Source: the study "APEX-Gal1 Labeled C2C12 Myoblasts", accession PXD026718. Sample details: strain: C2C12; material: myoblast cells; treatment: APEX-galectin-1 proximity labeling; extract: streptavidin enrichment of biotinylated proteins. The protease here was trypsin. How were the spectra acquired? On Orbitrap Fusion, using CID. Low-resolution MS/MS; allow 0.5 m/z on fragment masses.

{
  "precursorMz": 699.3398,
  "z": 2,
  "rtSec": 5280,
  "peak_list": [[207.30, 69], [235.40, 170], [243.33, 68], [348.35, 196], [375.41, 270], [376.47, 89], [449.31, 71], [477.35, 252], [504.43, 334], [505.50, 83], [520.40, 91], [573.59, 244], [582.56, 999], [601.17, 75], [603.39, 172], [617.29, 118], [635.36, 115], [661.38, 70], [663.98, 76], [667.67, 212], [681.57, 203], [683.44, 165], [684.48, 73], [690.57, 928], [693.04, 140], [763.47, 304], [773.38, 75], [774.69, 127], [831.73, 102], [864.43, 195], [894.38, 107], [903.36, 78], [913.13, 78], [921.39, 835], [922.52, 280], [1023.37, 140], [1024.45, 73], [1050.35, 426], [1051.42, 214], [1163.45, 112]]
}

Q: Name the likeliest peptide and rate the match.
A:
1) AYLEGTC[Carbamidomethyl]VESLR (99%)

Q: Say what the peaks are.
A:
207.30,a2
348.35,b3
375.41,y3
376.47,y3 13C
449.31,a4
477.35,b4
504.43,y4
505.50,y4 13C
582.56,y10++
603.39,y5
617.29,b6-H2O
635.36,b6
663.98,y11++
690.57,p-H2O++
763.47,y6
864.43,y7
894.38,b8
903.36,y8-H2O
921.39,y8
922.52,y8 13C
1023.37,b9
1024.45,b9 13C
1050.35,y9
1051.42,y9 13C
1163.45,y10

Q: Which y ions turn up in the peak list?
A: y3, y4, y5, y6, y7, y8, y9, y10 and y11.

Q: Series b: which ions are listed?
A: b3, b4, b6, b8 and b9.